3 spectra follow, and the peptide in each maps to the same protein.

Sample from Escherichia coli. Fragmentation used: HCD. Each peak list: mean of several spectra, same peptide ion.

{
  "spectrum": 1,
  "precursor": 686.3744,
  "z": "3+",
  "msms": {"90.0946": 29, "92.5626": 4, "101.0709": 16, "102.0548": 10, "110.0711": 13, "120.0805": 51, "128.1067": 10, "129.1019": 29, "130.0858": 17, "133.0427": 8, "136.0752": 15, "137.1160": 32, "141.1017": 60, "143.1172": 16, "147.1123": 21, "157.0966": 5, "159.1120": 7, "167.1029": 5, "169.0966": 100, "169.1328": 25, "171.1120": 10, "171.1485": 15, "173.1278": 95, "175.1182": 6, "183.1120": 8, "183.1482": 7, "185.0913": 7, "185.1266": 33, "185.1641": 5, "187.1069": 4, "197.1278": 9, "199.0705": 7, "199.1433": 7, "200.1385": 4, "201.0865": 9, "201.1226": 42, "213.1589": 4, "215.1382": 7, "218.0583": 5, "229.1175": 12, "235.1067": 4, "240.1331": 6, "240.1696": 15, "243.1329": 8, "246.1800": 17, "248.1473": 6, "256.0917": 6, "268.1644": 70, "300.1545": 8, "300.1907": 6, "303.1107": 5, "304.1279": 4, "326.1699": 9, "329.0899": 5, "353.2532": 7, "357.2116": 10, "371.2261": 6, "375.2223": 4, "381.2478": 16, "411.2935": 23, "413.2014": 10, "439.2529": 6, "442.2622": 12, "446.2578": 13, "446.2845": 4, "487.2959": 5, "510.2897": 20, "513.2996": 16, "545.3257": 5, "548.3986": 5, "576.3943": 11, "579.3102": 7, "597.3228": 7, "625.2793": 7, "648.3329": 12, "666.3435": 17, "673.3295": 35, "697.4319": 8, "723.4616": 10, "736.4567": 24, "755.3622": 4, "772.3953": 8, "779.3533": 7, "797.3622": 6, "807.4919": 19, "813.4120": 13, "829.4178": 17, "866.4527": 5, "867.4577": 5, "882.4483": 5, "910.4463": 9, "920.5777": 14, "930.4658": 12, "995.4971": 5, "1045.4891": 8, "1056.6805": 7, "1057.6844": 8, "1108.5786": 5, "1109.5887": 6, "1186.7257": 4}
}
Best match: KVLNIFPSIDTGVC(cam)AASVR(+10) (near certain, 99%)
Matched peaks:
y1	185.1266
y3	371.2261
y4	442.2622
y5	513.2996
y6	673.3295
y7	772.3953
y8	829.4178
y9	930.4658
y10	1045.4891
y5-H2O^2	248.1473
b6-H2O	697.4319
F immonium	120.0805
C(cam) immonium	133.0427

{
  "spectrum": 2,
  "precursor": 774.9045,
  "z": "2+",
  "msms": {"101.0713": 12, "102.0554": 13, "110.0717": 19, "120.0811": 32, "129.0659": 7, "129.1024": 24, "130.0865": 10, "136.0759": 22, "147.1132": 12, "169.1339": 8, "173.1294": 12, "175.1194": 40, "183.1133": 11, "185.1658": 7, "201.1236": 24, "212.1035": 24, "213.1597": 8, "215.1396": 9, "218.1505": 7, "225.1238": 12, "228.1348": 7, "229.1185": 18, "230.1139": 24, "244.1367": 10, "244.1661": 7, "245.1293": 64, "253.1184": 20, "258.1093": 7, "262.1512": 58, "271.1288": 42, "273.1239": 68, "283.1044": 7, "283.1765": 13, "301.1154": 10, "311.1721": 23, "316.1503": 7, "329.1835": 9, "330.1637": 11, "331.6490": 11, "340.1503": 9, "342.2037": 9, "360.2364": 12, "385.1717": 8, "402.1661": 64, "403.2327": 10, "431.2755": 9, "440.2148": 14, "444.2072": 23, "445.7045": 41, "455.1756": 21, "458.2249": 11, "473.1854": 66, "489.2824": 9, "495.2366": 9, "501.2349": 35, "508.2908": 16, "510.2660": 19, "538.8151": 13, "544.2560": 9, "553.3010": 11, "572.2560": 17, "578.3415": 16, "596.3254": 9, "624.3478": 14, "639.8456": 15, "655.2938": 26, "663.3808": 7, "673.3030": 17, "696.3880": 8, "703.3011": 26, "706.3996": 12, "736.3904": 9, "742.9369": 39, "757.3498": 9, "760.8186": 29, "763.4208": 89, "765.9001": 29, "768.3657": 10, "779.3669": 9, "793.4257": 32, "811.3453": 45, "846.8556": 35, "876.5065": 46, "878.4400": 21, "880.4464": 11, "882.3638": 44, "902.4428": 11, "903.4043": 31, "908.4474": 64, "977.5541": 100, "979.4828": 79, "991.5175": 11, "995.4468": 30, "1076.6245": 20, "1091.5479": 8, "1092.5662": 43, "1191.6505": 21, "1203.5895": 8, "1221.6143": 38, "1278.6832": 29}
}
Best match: (ac)-DLSDVTLGQFAGKR (near certain, 99%)
Matched peaks:
y1	175.1194
y3	360.2364
y4	431.2755
y5	578.3415
y6	706.3996
y7	763.4208
y8	876.5065
y9	977.5541
y9^2	489.2824
y10	1076.6245
y10^2	538.8151
y11	1191.6505
y11^2	596.3254
y12	1278.6832
y12^2	639.8456
y13^2	696.3880
b2	271.1288
b4	473.1854
b5	572.2560
b6	673.3030
b2-H2O	253.1184
b3-H2O	340.1503
b4-H2O	455.1756
b6-H2O	655.2938
a3	330.1637
a5	544.2560
precursor-H2O^2	765.9001
int(LSD)	316.1503
Q immonium	101.0713
F immonium	120.0811

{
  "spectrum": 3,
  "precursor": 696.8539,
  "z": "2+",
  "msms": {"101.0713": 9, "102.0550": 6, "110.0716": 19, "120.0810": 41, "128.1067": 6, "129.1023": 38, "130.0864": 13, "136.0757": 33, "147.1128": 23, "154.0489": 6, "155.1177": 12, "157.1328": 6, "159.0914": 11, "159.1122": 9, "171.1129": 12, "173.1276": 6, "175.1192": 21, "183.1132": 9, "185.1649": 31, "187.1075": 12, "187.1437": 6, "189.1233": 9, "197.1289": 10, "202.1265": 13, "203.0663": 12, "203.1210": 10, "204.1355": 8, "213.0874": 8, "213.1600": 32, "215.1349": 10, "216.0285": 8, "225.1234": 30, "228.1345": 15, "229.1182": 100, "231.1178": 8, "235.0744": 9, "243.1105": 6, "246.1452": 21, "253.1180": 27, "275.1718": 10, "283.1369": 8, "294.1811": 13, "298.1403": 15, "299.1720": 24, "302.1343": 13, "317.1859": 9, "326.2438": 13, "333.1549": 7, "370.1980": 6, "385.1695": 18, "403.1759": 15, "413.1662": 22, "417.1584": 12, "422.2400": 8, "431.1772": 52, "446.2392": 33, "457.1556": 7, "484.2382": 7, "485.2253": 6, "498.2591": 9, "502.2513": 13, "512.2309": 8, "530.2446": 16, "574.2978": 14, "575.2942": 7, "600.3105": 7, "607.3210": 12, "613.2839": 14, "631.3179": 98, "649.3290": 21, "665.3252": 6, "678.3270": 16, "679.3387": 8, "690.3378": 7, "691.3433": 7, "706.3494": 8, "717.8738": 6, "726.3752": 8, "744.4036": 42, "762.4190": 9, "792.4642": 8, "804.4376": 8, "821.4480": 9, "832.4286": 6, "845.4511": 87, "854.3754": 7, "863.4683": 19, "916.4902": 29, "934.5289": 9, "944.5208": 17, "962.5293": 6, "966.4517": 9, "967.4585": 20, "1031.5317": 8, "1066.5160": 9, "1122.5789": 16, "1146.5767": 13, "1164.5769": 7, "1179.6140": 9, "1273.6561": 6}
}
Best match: DLSDVTLGQFAGK(ac) (near certain, 99%)
Matched peaks:
y1	189.1233
y2	246.1452
y3	317.1859
y6	649.3290
y7	762.4190
y8	863.4683
y9	962.5293
y11	1164.5769
b2	229.1182
b4	431.1772
b5	530.2446
y1-H2O	171.1129
y2-H2O	228.1345
y3-H2O	299.1720
y4-H2O	446.2392
y8-H2O	845.4511
y9-H2O	944.5208
y11-H2O	1146.5767
b3-H2O	298.1403
b4-H2O	413.1662
b5-H2O	512.2309
b6-H2O	613.2839
b7-H2O	726.3752
a4	403.1759
a5	502.2513
int(TL-CO)	187.1437
int(TL-H2O)	197.1289
int(SD)	203.0663
int(TL)	215.1349
int(SDV)	302.1343
int(GQF)	333.1549
Q immonium	101.0713
F immonium	120.0810

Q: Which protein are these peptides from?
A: Thiol peroxidase (tpx, P0A862).

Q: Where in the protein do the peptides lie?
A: DLSDVTLGQFAGK (34-46), DLSDVTLGQFAGKR (34-47), KVLNIFPSIDTGVCAASVR (48-66).

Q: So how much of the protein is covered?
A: 20% of the protein: 33 of 168 residues.